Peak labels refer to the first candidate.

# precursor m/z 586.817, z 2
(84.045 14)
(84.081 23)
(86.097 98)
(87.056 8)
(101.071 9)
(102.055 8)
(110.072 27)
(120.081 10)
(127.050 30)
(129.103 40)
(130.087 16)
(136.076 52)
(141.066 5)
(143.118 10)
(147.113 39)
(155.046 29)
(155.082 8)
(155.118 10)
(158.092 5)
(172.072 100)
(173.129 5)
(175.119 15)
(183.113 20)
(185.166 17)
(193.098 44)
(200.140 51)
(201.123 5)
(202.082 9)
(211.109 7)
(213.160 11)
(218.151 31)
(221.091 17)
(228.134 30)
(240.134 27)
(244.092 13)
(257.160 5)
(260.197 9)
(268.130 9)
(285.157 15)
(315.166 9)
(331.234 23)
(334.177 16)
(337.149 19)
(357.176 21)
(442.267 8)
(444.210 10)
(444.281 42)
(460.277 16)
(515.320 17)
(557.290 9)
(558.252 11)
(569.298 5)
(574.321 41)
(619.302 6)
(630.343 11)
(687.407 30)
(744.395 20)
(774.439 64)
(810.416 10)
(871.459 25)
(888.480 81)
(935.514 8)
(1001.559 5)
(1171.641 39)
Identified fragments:
| m/z | ion |
|---|---|
| 84.045 | imm. E-H2O |
| 84.081 | imm. K-NH3 |
| 86.097 | imm. L/I |
| 87.056 | imm. N |
| 102.055 | imm. E |
| 129.103 | y1-H2O |
| 130.087 | y1-NH3 |
| 147.113 | y1 |
| 155.046 | b2-NH3 |
| 172.072 | b2 |
| 200.140 | y2-H2O |
| 201.123 | y2-NH3 |
| 202.082 | int(NS) |
| 218.151 | y2 |
| 228.134 | int(NL) |
| 244.092 | int(NE) |
| 257.160 | a3 |
| 268.130 | b3-NH3 |
| 285.157 | b3 |
| 315.166 | int(LNS) |
| 331.234 | y3 |
| 357.176 | int(LNE) |
| 442.267 | y4-H2O |
| 444.210 | int(SLNE) |
| 460.277 | y4 |
| 557.290 | y5-NH3 |
| 574.321 | y5 |
| 687.407 | y6 |
| 774.439 | y7 |
| 871.459 | y8-NH3 |
| 888.480 | y8 |
| 1001.559 | y9 |
Best match: GNLNSLNELAK - secure, 99%
PTMs: none; Molecular formula: C49H85N15O18; Cleavages seen: 9 of 10; From protein: DUF2433 domain-containing protein (BJF96_g2724, A0AA44WQA3); Species: Verticillium dahliae; Order taken from the database: G1-N2

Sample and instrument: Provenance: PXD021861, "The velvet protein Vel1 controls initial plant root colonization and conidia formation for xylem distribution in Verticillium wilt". Organism: Verticillium dahliae JR2. Conditions of this sample: strain: JR2; material: mycelium; medium: potato dextrose medium; time: 72 h growth; extract: GFP-Trap affinity pull-down. Proteolytic enzyme: trypsin. MS instrument: Q Exactive HF. Charge deconvolution was applied to those fragments whose charge was readable.